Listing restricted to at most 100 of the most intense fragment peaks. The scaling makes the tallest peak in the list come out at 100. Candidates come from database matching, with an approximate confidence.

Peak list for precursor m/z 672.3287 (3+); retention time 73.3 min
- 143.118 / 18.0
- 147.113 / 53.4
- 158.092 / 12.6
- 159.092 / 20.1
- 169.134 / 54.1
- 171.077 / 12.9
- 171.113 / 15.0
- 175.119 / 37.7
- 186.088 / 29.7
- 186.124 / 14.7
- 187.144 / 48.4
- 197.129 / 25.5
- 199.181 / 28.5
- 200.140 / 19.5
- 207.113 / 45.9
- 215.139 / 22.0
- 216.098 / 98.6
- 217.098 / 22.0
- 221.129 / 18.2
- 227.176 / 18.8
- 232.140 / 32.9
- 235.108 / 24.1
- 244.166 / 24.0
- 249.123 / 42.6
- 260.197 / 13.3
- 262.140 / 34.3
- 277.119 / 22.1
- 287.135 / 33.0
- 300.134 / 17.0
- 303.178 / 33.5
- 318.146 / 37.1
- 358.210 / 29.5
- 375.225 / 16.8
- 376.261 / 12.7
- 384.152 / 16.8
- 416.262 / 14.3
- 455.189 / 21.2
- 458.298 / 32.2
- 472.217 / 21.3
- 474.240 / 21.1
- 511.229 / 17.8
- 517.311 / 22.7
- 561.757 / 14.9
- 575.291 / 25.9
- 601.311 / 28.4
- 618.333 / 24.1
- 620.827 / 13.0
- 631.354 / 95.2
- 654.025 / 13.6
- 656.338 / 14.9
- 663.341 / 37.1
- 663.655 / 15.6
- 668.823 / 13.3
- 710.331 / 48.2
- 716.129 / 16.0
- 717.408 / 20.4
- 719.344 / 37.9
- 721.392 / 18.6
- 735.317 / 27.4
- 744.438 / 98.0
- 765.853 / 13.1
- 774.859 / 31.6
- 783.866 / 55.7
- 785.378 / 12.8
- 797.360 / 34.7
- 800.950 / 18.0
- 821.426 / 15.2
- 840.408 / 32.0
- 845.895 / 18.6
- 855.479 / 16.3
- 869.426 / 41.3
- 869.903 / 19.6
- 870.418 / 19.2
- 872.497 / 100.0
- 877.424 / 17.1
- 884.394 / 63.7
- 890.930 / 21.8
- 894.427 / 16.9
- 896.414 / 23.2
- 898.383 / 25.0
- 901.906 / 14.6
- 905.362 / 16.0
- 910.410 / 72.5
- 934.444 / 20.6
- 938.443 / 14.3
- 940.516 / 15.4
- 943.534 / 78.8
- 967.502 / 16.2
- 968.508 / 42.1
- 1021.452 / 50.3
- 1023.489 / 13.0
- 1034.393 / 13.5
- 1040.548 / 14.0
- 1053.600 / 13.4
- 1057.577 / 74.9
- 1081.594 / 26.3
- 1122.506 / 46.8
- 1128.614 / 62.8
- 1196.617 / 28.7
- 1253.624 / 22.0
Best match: FSTIETTLTHSSPMSYGR
Certainty: confident
Modified residues: none | Elemental formula: C87H135N23O30S | Calculated monoisotopic mass: 2013.9466 Da | Mass error: +8.8 ppm | Cleavages seen: 13 of 17 | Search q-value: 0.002 | Organism: Arabidopsis thaliana
Peaks accounted for:
158.092	y1-NH3
175.119	y1
207.113	a2
217.098	b2-H2O
232.140	y2
235.108	b2
318.146	b3-H2O
511.229	y9++
561.757	y10++
668.823	y12++
710.331	y6
719.344	y13++
774.859	y14-H2O++
783.866	y14++
797.360	y7
840.408	y15++
884.394	y8
890.930	y16++
934.444	y17++
1021.452	y9
1122.506	y10

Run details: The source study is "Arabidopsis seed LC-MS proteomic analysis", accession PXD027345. The sample was taken from Arabidopsis thaliana. The sample: strain: Columbia-0; material: germinating seeds; genotype: wild type; extract: total protein, chloroform/methanol precipitation, tryptic digest. Proteins were digested with trypsin. Acquisition details: instrument Q Exactive HF, fragmentation HCD.